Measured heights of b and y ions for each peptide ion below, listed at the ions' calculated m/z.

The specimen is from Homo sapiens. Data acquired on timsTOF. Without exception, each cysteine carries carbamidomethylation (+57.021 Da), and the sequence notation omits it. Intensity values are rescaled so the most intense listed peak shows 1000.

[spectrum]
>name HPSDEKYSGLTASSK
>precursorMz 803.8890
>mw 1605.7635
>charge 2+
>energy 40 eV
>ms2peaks
[235.119, 718] <b2>
[663.367, 648] <y7>
[913.463, 634] <y9>
[944.411, 563] <b8>
[1041.557, 1000] <y10>
[1285.627, 521] <y12>
[1286.601, 578] <b12>

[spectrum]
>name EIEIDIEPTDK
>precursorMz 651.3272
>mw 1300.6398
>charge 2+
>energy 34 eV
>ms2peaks
[243.134, 200] <b2>
[363.187, 248] <y3>
[372.177, 504] <b3>
[460.240, 672] <y4>
[485.261, 236] <b4>
[589.283, 776] <y5>
[600.288, 36] <b5>
[702.367, 312] <y6>
[713.372, 208] <b6>
[817.394, 1000] <y7>
[842.414, 212] <b7>
[930.478, 396] <y8>
[1059.521, 112] <y9>

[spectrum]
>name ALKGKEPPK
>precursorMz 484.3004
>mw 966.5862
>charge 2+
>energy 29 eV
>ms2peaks
[244.166, 584] <y2>
[313.223, 688] <b3>
[341.218, 208] <y3>
[370.245, 464] <b4>
[470.261, 1000] <y4>
[598.356, 904] <y5>
[655.377, 576] <y6>
[783.472, 272] <y7>
[821.488, 552] <b8>

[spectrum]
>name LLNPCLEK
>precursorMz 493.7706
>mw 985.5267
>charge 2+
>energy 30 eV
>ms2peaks
[227.175, 735] <b2>
[341.218, 823] <b3>
[549.270, 456] <y4>
[646.323, 959] <y5>
[760.366, 1000] <y6>
[873.450, 395] <y7>

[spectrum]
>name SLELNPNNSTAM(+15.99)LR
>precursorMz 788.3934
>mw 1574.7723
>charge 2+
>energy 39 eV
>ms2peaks
[330.166, 398] <b3>
[443.250, 559] <b4>
[506.276, 97] <y4>
[557.293, 796] <b5>
[694.355, 1000] <y6>
[922.441, 333] <y8>
[1019.494, 709] <y9>
[1133.537, 398] <y10>
[1246.621, 785] <y11>
[1375.663, 441] <y12>

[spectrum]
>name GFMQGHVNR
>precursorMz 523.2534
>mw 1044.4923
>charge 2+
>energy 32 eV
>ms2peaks
[289.162, 69] <y2>
[336.138, 96] <b3>
[388.230, 202] <y3>
[521.218, 48] <b5>
[525.289, 253] <y4>
[582.311, 1000] <y5>
[658.277, 207] <b6>
[710.369, 386] <y6>
[757.345, 107] <b7>
[841.410, 226] <y7>

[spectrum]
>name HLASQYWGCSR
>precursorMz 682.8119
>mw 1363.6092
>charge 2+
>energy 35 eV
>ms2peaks
[251.150, 570] <b2>
[262.151, 936] <y2>
[322.187, 871] <b3>
[409.219, 602] <b4>
[422.182, 258] <y3>
[479.203, 688] <y4>
[537.278, 409] <b5>
[665.282, 774] <y5>
[700.341, 129] <b6>
[828.346, 807] <y6>
[886.421, 258] <b7>
[943.442, 441] <b8>
[956.404, 215] <y7>
[1043.436, 688] <y8>
[1114.474, 1000] <y9>
[1227.557, 720] <y10>

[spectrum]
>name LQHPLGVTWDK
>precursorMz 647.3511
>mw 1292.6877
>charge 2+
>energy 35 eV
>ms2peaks
[242.150, 166] <b2>
[379.209, 485] <b3>
[448.219, 189] <y3>
[549.267, 239] <y4>
[589.346, 200] <b5>
[646.367, 239] <b6>
[648.335, 200] <y5>
[705.357, 231] <y6>
[745.436, 197] <b7>
[818.441, 180] <y7>
[846.483, 245] <b8>
[915.493, 1000] <y8>
[1052.552, 169] <y9>
[1147.589, 56] <b10>

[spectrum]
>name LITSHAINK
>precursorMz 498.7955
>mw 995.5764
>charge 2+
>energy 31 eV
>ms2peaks
[374.240, 447] <y3>
[445.277, 790] <y4>
[552.314, 474] <b5>
[582.336, 395] <y5>
[623.351, 526] <b6>
[669.368, 816] <y6>
[770.416, 1000] <y7>
[883.500, 421] <y8>

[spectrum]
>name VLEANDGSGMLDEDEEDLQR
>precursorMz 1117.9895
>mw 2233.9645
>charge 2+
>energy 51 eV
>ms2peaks
[342.202, 291] <b3>
[413.239, 570] <b4>
[416.262, 475] <y3>
[531.289, 190] <y4>
[642.309, 576] <b6>
[660.331, 234] <y5>
[699.331, 82] <b7>
[786.363, 304] <b8>
[789.374, 513] <y6>
[904.401, 468] <y7>
[1033.443, 272] <y8>
[1087.509, 82] <b11>
[1148.470, 1000] <y9>
[1261.554, 57] <y10>

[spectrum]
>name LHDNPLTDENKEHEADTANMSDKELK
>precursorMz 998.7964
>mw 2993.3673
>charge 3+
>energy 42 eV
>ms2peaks
[366.177, 1000] <b3>
[480.220, 674] <b4>
[719.393, 279] <y6>
[772.360, 570] <b13 2+>
[850.434, 337] <y7>
[1251.589, 628] <y11>